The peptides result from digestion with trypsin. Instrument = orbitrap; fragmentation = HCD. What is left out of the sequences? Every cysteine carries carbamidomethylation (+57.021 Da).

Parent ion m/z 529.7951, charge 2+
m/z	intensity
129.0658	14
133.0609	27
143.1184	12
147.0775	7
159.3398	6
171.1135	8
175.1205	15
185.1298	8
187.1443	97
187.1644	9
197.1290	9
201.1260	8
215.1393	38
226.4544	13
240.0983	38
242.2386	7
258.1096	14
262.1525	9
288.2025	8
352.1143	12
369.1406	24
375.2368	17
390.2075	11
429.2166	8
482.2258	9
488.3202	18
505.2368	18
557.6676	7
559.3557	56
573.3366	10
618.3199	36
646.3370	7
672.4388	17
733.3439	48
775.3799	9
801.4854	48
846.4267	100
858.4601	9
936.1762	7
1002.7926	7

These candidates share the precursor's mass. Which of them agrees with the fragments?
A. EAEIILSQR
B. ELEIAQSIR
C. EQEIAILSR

Select C (EQEIAILSR).

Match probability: 0.99
Identified fragments: y1 175.1205; y2 262.1525; y3 375.2368; y4 488.3202; y5 559.3557; y6 672.4388; y7 801.4854; b2 258.1096; b2-H2O 240.0983; b3-H2O 369.1406; b4-H2O 482.2258